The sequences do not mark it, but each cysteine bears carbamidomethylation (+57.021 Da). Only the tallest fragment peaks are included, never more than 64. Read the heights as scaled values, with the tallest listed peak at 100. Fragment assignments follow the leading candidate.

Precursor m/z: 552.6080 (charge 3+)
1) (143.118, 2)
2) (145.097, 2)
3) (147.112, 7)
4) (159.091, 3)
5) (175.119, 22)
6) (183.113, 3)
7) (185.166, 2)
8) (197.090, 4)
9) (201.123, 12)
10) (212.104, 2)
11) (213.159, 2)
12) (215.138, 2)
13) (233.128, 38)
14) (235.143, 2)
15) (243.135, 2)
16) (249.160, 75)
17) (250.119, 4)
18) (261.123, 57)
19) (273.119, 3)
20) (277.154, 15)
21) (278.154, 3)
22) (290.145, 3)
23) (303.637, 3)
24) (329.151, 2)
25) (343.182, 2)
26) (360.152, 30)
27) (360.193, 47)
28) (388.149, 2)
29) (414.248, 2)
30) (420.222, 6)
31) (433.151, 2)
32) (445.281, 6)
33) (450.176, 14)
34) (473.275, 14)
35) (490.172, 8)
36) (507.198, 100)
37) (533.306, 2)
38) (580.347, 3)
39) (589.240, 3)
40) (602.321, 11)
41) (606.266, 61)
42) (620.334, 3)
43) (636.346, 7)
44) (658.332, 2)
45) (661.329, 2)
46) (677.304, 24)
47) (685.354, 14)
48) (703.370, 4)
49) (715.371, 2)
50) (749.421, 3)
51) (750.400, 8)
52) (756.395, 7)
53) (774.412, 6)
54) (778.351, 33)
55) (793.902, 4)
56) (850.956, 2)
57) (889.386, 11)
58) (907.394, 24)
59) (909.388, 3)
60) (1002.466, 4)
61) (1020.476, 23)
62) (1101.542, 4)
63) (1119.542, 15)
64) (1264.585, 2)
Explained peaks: y1 +R 175.119, y2 +D 290.145, y3 +C 450.176, y4 +G 507.198, y5 +V 606.266, y5^2 303.637, y6 +A 677.304, y7 +T 778.351, y8 +E 907.394, y9 +I 1020.476, y10 +V 1119.542, b2 +YI 277.154, b6 749.421, y2-NH3 273.119, y3-NH3 433.151, y4-NH3 490.172, y5-NH3 589.240, y8-H2O 889.386, y9-H2O 1002.466, y10-H2O 1101.542, a2 249.160, VI-CO internal 185.166, VI internal 213.159, IE-CO internal 215.138, PY-CO internal 233.128, IE internal 243.135, PY internal 261.123, PYV internal 360.193, IPYV internal 473.275, PYVIE internal 602.321, PYVIET internal 703.370
Leading candidate: YIPYVIETAVGCDR [near certain]
PTMs: only the fixed ones; Molecular formula: C74H114N18O23S; Calculated monoisotopic mass: 1654.8025 Da; Share of listed intensity explained: 79%; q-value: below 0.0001; Precursor neutral mass: 1654.802 Da; Order not shown by the fragments: Y1-I2, P3-Y4

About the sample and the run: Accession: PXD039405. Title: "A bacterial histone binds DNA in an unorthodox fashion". The sample: organism: Bdellovibrio bacteriovorus; material: cells; extract: whole cell extract; method: Q Exactive, HCD, 120 min gradient. Protein cleavage by trypsin. The data were collected using HCD fragmentation.